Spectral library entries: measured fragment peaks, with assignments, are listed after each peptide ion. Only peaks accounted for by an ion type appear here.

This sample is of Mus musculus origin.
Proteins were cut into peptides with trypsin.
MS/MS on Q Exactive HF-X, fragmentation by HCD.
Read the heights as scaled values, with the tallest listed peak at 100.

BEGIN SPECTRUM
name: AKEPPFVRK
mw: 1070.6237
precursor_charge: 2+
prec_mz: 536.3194
#M/Z,RA,label
84.05,3,imm. E-H2O
84.08,18,imm. K-NH3
129.10,100,y1-H2O
130.09,7,y1-NH3
147.11,14,y1
183.11,8,b2-NH3
200.14,37,b2
311.17,11,b3-H2O
323.71,5,y5^2
329.18,29,b3
372.23,34,y6^2
427.75,11,y7-H2O^2
597.35,2,PPFVR internal
646.40,12,y5
726.43,4,y6-NH3
743.46,69,y6
854.49,3,y7-H2O
872.50,18,y7
END SPECTRUM
Conf.: confident

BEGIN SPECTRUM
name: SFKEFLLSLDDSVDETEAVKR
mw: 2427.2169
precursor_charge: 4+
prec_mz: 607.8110
#M/Z,RA,label
175.12,32,y1
207.11,24,a2
300.08,17,DDS-H2O internal
303.21,15,y2
318.09,20,DDS internal
473.32,21,y4
474.24,17,y8^2
518.30,24,KEFL internal
523.78,11,y9^2
567.29,22,y10^2
639.32,27,b5
682.32,71,y12^2
703.41,37,y6
752.40,63,b6
782.38,36,y14^2
832.45,36,y7
947.48,100,y8
1046.55,26,y9
1133.57,14,y10
1248.61,8,y11
1363.63,12,y12
END SPECTRUM
Conf.: confident

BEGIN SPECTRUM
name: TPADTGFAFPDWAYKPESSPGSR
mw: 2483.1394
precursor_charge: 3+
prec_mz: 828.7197
#M/Z,RA,label
171.11,17,a2
175.12,14,y1
199.11,18,b2
270.15,11,b3
284.12,16,PAD internal
385.17,19,b4
416.23,6,y4
470.20,7,PDWA internal
525.24,4,b6-H2O
590.29,10,y6
682.83,11,y12^2
761.35,11,b8
788.87,29,y14^2
816.38,100,y8
944.48,18,y9
999.97,13,y18^2
1364.64,5,y12
1576.75,20,y14
1723.80,2,y15
END SPECTRUM
Conf.: confident